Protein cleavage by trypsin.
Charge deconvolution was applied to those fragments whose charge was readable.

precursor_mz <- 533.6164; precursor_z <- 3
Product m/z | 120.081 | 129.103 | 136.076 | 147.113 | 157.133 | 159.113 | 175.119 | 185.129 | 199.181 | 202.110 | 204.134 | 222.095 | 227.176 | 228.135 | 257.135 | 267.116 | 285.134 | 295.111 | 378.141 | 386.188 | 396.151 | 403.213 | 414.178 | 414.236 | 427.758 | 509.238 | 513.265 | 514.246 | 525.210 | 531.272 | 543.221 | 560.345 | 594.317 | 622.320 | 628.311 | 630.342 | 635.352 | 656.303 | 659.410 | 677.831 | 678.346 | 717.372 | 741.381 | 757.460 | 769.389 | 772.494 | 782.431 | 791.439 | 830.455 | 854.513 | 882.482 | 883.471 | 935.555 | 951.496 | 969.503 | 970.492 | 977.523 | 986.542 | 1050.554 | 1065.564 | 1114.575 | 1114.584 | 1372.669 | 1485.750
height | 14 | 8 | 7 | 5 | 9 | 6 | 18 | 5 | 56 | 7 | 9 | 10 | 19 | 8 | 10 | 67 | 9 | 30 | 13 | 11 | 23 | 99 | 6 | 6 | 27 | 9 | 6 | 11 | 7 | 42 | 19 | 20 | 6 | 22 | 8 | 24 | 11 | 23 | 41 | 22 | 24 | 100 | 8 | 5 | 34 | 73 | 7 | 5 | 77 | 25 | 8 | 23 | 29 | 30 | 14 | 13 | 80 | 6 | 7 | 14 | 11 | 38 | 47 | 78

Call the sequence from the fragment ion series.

The neutral mass of the precursor (m/z 533.6164, 3+) is 1597.827 Da.

The y ladder begins at 19.018 (water plus a proton) and is read from the C-terminus:
y1 175.119: +156.101 = R
y3 403.213: +228.094 = a gap that could be D + L/I, or E + V, or M + P, or N + N
y4 531.272: +128.059 = Q
y5 630.342: +99.070 = V
y6 717.372: +87.030 = S
y7 830.455: +113.083 = L/I
y8 977.523: +147.068 = F
y9 1114.584: +137.061 = H
y11 1372.669: +258.085 = a mass that would fit E + E
y12 1485.750: +113.081 = L/I
From the final y ion to the full peptide (MH+): 113.08 = L/I

The b ladder begins at 1.007 (a proton) and is read from the N-terminus:
b2 227.176: +226.169 = a mass that would fit L/I + L/I
b(n) 622.320: +395.144 = a gap that this step does not resolve
b(n) 769.389: +147.069 = F
b(n) 969.503: +200.114 = a gap that could be L/I + S, or T + V

Partial sequence: LL[258.085 Da]HFLSVQ[228.094 Da]R. L stands for leucine or isoleucine, which have the same mass.

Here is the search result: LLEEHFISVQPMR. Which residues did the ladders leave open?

The gap of 258.085 is EE, calculated 258.085.
The gap of 228.094 is PM, calculated 228.093.
The peptide's calculated mass is 1597.829 Da.

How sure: very high
Identified fragments:
  120.081 F immonium
  175.119 y(1)+
  199.181 a(2)+
  202.110 y(3)++
  227.176 b(2)+
  228.135 internal-VQ
  285.134 internal-HF
  378.141 internal-EEH-H2O
  386.188 y(3)-NH3+
  396.151 internal-EEH
  403.213 y(3)+
  414.178 internal-EHF
  509.238 internal-LEEH
  514.246 y(4)-NH3+
  531.272 y(4)+
  543.221 internal-EEHF
  622.320 b(5)+
  630.342 y(5)+
  677.831 y(11)-H2O++
  717.372 y(6)+
  769.389 b(6)+
  830.455 y(7)+
  951.496 b(8)-H2O+
  969.503 b(8)+
  977.523 y(8)+
  1050.554 b(9)-H2O+
  1114.584 y(9)+
  1372.669 y(11)+
  1485.750 y(12)+